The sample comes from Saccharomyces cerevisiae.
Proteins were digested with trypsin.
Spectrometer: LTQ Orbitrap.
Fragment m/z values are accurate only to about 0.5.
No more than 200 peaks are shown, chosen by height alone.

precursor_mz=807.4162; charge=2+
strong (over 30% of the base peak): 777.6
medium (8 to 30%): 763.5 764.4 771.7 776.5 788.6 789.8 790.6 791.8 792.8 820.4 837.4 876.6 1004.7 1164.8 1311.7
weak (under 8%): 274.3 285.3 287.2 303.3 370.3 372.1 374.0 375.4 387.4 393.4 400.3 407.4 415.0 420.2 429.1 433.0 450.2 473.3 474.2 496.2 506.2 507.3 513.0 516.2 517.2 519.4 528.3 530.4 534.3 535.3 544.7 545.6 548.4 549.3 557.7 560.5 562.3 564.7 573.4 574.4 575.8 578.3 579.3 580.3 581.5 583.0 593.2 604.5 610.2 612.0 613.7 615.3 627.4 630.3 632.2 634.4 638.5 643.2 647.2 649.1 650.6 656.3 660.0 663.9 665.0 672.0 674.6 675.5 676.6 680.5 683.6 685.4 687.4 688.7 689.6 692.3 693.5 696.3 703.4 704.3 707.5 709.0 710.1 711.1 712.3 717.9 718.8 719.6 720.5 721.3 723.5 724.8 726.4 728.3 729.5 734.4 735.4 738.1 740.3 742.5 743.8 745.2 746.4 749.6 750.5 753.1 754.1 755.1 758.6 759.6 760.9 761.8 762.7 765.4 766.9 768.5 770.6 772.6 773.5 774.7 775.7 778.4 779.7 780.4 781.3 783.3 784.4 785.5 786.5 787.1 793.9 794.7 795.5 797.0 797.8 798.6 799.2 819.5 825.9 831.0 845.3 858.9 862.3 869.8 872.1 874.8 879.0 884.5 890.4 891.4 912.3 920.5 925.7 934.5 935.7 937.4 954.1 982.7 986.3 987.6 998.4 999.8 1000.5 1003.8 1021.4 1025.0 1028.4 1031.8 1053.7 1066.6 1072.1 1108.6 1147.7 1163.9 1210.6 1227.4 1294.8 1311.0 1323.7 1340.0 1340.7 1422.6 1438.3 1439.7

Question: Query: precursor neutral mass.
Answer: From (m/z − 1.00728) × 2 we get 1612.818 Da.

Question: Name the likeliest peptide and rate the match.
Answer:
#1 NGMFC[Carbamidomethyl]QVPSSLIVR[Label:13C(6)] (99%)

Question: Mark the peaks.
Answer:
- b3+, 303.3
- b5-NH3+, 593.2
- b6-NH3+, 721.3
- b6+, 738.1
- y7-H2O+, 759.6
- y7+, 777.6
- y7+ iso1, 778.4
- b7-H2O+, 819.5
- b7-NH3+, 820.4
- b7+, 837.4
- y8+, 876.6
- y9+, 1004.7
- y10+, 1164.8
- y11+, 1311.7

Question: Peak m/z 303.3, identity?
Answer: m/z: 303.3 | Ion: b3+ | Description: the first 3 residues (NGM), charge 1+